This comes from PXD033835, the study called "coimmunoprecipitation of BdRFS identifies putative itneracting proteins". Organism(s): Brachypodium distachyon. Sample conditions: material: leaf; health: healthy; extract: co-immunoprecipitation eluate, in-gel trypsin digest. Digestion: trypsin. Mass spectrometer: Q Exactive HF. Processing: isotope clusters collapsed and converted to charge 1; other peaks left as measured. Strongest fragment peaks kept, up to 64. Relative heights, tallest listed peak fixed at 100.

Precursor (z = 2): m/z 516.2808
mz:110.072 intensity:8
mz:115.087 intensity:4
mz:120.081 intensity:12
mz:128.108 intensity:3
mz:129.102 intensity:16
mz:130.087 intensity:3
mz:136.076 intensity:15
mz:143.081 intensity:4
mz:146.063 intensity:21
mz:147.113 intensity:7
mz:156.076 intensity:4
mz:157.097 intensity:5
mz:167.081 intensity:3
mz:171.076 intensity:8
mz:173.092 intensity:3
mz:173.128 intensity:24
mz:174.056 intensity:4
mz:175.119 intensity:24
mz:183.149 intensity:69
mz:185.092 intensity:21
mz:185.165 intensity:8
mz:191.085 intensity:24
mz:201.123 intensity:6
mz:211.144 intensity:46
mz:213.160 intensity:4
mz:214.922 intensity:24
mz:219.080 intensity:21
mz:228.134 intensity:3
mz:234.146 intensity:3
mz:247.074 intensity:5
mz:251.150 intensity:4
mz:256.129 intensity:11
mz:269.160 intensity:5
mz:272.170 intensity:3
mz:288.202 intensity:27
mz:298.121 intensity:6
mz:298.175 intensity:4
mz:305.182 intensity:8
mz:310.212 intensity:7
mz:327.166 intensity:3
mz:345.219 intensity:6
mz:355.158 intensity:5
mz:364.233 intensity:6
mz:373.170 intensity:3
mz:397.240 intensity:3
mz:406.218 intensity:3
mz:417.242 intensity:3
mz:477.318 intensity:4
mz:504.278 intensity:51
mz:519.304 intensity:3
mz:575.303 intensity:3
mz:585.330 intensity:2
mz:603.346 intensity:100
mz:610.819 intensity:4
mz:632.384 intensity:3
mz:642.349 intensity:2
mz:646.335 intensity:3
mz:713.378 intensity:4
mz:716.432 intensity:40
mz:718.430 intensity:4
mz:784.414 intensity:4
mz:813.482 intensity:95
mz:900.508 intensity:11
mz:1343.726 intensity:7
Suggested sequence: MSPLVSELR
How sure: 99%
Other candidates: none found
Modifications: none; Elemental formula: C44H78N12O14S; Mass error: -1.0 ppm; Bond coverage: 8 of 8; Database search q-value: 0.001; Order not fixed by the main ion series: none
Fragment ions: 157.10 internal-SP-CO, 167.08 internal-SP-H2O, 175.12 y1, 183.15 internal-PL-CO, 185.09 internal-SP, 185.17 internal-LV-CO, 191.09 a2, 211.14 internal-PL, 213.16 internal-LV, 219.08 b2, 288.20 y2, 298.12 b3-H2O, 298.18 internal-SPL, 310.21 internal-PLV, 417.24 y3, 504.28 y4, 585.33 y5-H2O, 603.35 y5, 716.43 y6, 813.48 y7, 900.51 y8